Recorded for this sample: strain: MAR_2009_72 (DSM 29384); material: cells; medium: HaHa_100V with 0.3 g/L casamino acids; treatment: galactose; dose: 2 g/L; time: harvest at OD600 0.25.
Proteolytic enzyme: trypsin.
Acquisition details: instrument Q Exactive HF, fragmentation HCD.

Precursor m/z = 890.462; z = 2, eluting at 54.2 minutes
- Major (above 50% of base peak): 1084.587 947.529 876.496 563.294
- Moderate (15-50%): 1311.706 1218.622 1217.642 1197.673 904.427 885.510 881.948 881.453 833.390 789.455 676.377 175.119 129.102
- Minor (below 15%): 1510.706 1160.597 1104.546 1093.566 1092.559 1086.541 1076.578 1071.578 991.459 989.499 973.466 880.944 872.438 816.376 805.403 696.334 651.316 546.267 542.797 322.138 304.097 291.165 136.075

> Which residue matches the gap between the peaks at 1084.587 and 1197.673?
Observed difference: 113.086. Matching residue: leucine or isoleucine (L/I). Residue mass: 113.084.

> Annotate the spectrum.
175.119: y1 +R, 563.294: y4 +PQY, 676.377: y5 +L, 789.455: y6 +L, 876.496: y7 +S, 947.529: y8 +A, 1084.587: y9 +H, 542.797: y9^2+, 1197.673: y10 +L, 1311.706: y11 +N, 322.138: b3 +YGT, 696.334: b6 +FNL, 833.390: b7 +H, 904.427: b8 +A, 991.459: b9 +S, 1104.546: b10 +L, 1217.642: b11 +L, 546.267: y4-17, 816.376: b7-17, 1086.541: b10-18, 805.403: a7, 881.453: parent-18^2+, 881.948: parent-17^2+, 136.075: immonium Y

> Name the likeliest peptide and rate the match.
1. YGTFNLHASLLPQYR: 99%

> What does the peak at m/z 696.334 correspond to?
m/z 696.334 is due to b6, that is, the first 6 residues (YGTFNL), charge 1+.

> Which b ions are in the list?
b3, b6, b7, b8, b9, b10 and b11.